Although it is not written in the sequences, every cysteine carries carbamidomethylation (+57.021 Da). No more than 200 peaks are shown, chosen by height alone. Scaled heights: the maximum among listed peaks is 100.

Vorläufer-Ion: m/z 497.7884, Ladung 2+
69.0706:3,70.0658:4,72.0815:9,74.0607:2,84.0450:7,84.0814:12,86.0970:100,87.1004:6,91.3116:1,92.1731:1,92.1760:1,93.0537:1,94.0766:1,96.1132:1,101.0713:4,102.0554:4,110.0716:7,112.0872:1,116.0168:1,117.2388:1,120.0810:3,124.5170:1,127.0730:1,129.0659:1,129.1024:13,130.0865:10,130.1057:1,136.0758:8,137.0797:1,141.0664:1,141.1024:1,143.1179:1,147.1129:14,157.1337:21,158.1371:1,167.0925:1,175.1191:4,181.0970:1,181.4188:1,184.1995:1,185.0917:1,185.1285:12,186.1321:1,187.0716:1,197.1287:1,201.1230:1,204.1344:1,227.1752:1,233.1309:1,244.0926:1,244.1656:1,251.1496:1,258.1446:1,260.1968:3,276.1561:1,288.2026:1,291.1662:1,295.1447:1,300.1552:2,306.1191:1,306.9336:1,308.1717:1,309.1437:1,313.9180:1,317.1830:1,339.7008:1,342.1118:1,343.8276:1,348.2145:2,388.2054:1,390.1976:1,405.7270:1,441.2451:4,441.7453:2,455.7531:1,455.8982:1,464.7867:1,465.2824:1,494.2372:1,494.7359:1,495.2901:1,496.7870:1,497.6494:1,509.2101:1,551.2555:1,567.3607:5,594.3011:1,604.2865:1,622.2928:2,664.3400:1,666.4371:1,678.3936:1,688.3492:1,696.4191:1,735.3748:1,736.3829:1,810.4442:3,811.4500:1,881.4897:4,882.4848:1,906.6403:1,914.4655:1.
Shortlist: {"IADQGHLLK": "near certain, 99%"}
Mods: none
Calculated mass: 993.5607 Da
Mass error: +1.5 ppm
Cleavages seen: 7 of 8
Species: Aliivibrio salmonicida
Observed mass: 993.562 Da
Stretches of unproven order: G5-H6
Marked peaks:
147.1129 → y1
260.1968 → y2
567.3607 → y5
348.2145 → y6++
810.4442 → y7
405.7270 → y7++
881.4897 → y8
441.2451 → y8++
185.1285 → b2
300.1552 → b3
622.2928 → b6
735.3748 → b7
129.1024 → y1-H2O
130.0865 → y1-NH3
678.3936 → y6-NH3
339.7008 → y6-NH3++
604.2865 → b6-H2O
157.1337 → a2
594.3011 → a6
187.0716 → internal AD
227.1752 → internal LL
244.0926 → internal DQ
251.1496 → internal HL
308.1717 → internal GHL
84.0450 → immonium Q-NH3
84.0814 → immonium K-NH3
86.0970 → immonium L/I
101.0713 → immonium Q
110.0716 → immonium H
87.1004 → immonium L/I isotope
130.1057 → y1-H2O isotope
158.1371 → a2 isotope
186.1321 → b2 isotope
441.7453 → y8++ isotope
736.3829 → b7 isotope
811.4500 → y7 isotope

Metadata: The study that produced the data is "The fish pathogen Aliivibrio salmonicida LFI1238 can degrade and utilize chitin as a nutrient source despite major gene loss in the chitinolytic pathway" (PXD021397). Sample source (organism): Aliivibrio salmonicida LFI1238. The sample: strain: LFI1238; medium: minimal medium with 1% beta-chitin as sole carbon source; time: mid-exponential phase. Digestion enzyme: trypsin. The fragmentation method was HCD, and the measurements were made on Q Exactive.